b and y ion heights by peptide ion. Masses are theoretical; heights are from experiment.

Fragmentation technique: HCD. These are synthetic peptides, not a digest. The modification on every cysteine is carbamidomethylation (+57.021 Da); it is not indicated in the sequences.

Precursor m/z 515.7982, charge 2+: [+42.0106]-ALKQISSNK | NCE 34
> 147.113 <68> "y1"
> 227.139 <13> "b2"
> 242.150 <12> "b4^2+"
> 261.156 <40> "y2"
> 342.208 <3> "b6^2+"
> 348.188 <35> "y3"
> 355.234 <24> "b3"
> 402.732 <62> "y7^2+"
> 435.220 <94> "y4"
> 459.274 <43> "y8^2+"
> 483.293 <44> "b4"
> 548.304 <65> "y5"
> 596.377 <26> "b5"
> 676.362 <100> "y6"
> 683.409 <9> "b6"
> 804.457 <57> "y7"
> 884.484 <11> "b8"
> 917.541 <10> "y8"

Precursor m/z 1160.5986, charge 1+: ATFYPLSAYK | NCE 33
> 147.113 <6> "y1"
> 310.176 <15> "y2"
> 320.160 <14> "b3"
> 381.213 <14> "y3"
> 468.245 <39> "y4"
> 483.224 <8> "b4"
> 580.277 <5> "b5"
> 581.329 <5> "y5"
> 678.382 <100> "y6"
> 693.361 <2> "b6"
> 780.393 <2> "b7"
> 841.445 <16> "y7"
> 851.430 <4> "b8"
> 988.514 <4> "y8"

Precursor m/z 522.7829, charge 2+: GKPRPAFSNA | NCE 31
> 186.124 <46> "b2"
> 204.098 <12> "y2"
> 291.130 <5> "y3"
> 377.722 <3> "b7^2+"
> 421.238 <4> "b8^2+"
> 430.225 <9> "y8^2+"
> 438.198 <1> "y4"
> 439.278 <8> "b4"
> 478.259 <17> "b9^2+"
> 606.288 <6> "y6"
> 607.367 <3> "b6"
> 754.436 <14> "b7"
> 762.389 <2> "y7"
> 841.468 <17> "b8"
> 859.442 <100> "y8"
> 955.511 <3> "b9"

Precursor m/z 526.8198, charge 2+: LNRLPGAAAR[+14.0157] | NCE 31
> 189.135 <49> "y1"
> 228.134 <9> "b2"
> 278.664 <3> "y6^2+"
> 331.209 <3> "y3"
> 384.235 <35> "b3"
> 397.238 <3> "b8^2+"
> 413.256 <16> "y8^2+"
> 470.278 <4> "y9^2+"
> 497.319 <10> "b4"
> 556.320 <100> "y6"
> 669.404 <49> "y7"
> 722.431 <4> "b7"
> 793.468 <12> "b8"
> 864.505 <39> "b9"

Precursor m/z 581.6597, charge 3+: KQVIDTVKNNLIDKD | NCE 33
> 134.045 <14> "y1"
> 257.161 <21> "b2"
> 262.140 <100> "y2"
> 356.229 <29> "b3"
> 377.167 <93> "y3"
> 469.313 <21> "b4"
> 480.261 <29> "y8^2+"
> 490.251 <36> "y4"
> 529.796 <14> "y9^2+"
> 570.822 <21> "b10^2+"
> 580.320 <29> "y10^2+"
> 584.340 <36> "b5"
> 603.335 <14> "y5"
> 627.364 <14> "b11^2+"
> 637.833 <14> "y11^2+"
> 685.388 <43> "b6"
> 694.375 <21> "y12^2+"
> 717.378 <21> "y6"
> 741.420 <21> "b13^2+"
> 743.909 <43> "y13^2+"
> 784.456 <43> "b7"
> 807.938 <29> "y14^2+"
> 831.421 <36> "y7"
> 959.516 <21> "y8"
> 1274.659 <7> "y11"

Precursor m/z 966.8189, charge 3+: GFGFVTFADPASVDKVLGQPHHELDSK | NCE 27
> 205.097 <11> "b2"
> 234.145 <11> "y2"
> 262.119 <23> "b3"
> 409.187 <21> "b4"
> 462.256 <5> "y4"
> 508.255 <16> "b5"
> 591.298 <8> "y5"
> 609.303 <9> "b6"
> 680.354 <3> "y12^2+"
> 728.357 <5> "y6"
> 756.372 <3> "b7"
> 801.915 <3> "y14^2+"
> 827.409 <7> "b8"
> 894.966 <7> "y16^2+"
> 942.436 <5> "b9"
> 962.469 <13> "y8"
> 979.010 <77> "y18^2+"
> 1036.524 <25> "y19^2+"
> 1072.043 <41> "y20^2+"
> 1145.577 <48> "y21^2+"
> 1147.549 <9> "y10"
> 1196.101 <100> "y22^2+"
> 1197.557 <16> "b12"
> 1245.635 <40> "y23^2+"
> 1260.633 <5> "y11"
> 1319.169 <3> "y24^2+"
> 1333.156 <3> "b25^2+"
> 1347.680 <4> "y25^2+"
> 1359.702 <3> "y12"
> 1487.797 <4> "y13"

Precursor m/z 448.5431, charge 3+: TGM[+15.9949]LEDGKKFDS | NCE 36
> 106.050 <48> "y1"
> 159.076 <58> "b2"
> 221.077 <31> "y2"
> 306.112 <37> "b3"
> 312.671 <4> "y5^2+"
> 341.182 <71> "y6^2+"
> 368.145 <11> "y3"
> 398.695 <18> "y7^2+"
> 419.196 <9> "b4"
> 463.217 <18> "y8^2+"
> 496.240 <100> "y4"
> 519.759 <45> "y9^2+"
> 593.276 <5> "y10^2+"
> 621.787 <12> "y11^2+"
> 624.335 <16> "y5"
> 681.357 <54> "y6"
> 796.384 <60> "y7"
> 925.426 <49> "y8"
> 1038.510 <22> "y9"

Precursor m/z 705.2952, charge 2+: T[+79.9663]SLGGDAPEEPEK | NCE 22
> 147.113 <3> "y1"
> 269.053 <4> "b2"
> 276.155 <1> "y2"
> 373.208 <39> "y3"
> 382.137 <27> "b3"
> 439.159 <10> "b4"
> 502.251 <9> "y4"
> 571.272 <24> "y11^2+"
> 614.788 <5> "y12^2+"
> 631.293 <1> "y5"
> 682.244 <6> "b7"
> 728.346 <66> "y6"
> 799.383 <41> "y7"
> 908.340 <2> "b9"
> 914.410 <22> "y8"
> 971.432 <37> "y9"
> 1028.453 <100> "y10"
> 1037.382 <8> "b10"
> 1141.537 <8> "y11"
> 1228.569 <13> "y12"

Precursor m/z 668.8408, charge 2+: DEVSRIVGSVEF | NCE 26
> 166.086 <48> "y1"
> 245.077 <22> "b2"
> 295.129 <22> "y2"
> 344.145 <5> "b3"
> 394.197 <8> "y3"
> 400.219 <2> "b7^2+"
> 431.177 <1> "b4"
> 472.246 <11> "b9^2+"
> 481.229 <2> "y4"
> 521.780 <4> "b10^2+"
> 538.251 <8> "y5"
> 586.301 <13> "b11^2+"
> 587.278 <7> "b5"
> 637.319 <7> "y6"
> 700.362 <18> "b6"
> 750.403 <1> "y7"
> 799.431 <68> "b7"
> 856.452 <17> "b8"
> 906.504 <3> "y8"
> 943.484 <42> "b9"
> 993.536 <12> "y9"
> 1042.553 <100> "b10"
> 1092.605 <7> "y10"
> 1171.595 <50> "b11"

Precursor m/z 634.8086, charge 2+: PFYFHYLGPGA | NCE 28
> 244.129 <100> "y3"
> 245.128 <40> "b2"
> 301.151 <56> "y4"
> 408.192 <12> "b3"
> 428.195 <10> "b6^2+"
> 513.248 <26> "b8^2+"
> 590.285 <19> "b10^2+"
> 692.319 <29> "b5"
> 714.357 <12> "y7"
> 855.382 <18> "b6"
> 968.466 <32> "b7"
> 1024.489 <37> "y9"
> 1025.488 <77> "b8"
> 1171.557 <17> "y10"

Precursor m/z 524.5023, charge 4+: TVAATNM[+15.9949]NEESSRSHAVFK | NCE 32
> 147.113 <23> "y1"
> 201.123 <100> "b2"
> 272.160 <17> "b3"
> 294.181 <42> "y2"
> 343.198 <2> "b4"
> 393.250 <8> "y3"
> 464.287 <7> "y4"
> 466.259 <2> "y8^2+"
> 509.775 <23> "y9^2+"
> 513.240 <10> "y13^3+"
> 551.255 <13> "y14^3+"
> 568.253 <2> "b16^3+"
> 574.296 <53> "y10^2+"
> 584.937 <31> "y15^3+"
> 608.616 <12> "y16^3+"
> 632.295 <10> "y17^3+"
> 638.818 <33> "y11^2+"
> 695.839 <73> "y12^2+"
> 705.324 <2> "b7"
> 769.357 <44> "y13^2+"
> 819.367 <5> "b8"
> 826.378 <55> "y14^2+"
> 876.902 <33> "y15^2+"
> 912.421 <6> "y16^2+"
> 1018.543 <2> "y9"